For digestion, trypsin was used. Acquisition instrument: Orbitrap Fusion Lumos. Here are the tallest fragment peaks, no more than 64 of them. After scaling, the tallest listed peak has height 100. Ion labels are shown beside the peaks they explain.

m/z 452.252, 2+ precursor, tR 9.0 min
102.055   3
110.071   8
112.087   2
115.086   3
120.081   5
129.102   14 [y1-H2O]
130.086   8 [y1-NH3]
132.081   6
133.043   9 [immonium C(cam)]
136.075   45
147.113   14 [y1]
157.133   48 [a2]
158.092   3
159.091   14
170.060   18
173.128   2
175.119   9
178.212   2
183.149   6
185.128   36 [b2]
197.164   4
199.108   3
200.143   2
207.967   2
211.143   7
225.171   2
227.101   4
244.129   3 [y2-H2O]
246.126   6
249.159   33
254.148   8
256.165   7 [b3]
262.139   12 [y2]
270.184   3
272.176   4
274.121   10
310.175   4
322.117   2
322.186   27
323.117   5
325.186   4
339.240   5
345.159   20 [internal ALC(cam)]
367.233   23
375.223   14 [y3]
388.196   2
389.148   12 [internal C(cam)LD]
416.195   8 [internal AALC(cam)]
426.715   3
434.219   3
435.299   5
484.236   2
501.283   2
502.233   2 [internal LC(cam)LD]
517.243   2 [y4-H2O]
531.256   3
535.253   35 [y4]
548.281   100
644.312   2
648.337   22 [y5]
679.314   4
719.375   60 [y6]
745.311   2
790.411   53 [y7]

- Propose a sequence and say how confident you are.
  LAALC(cam)LDK (confidence 0.99)

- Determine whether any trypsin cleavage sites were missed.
  There are none.

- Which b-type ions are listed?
  b2 and b3.

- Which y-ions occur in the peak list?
  y1, y2, y3, y4, y5, y6 and y7.

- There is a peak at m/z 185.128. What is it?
  That's b2 at m/z 185.128, in other words the first 2 residues (LA), charge 1+.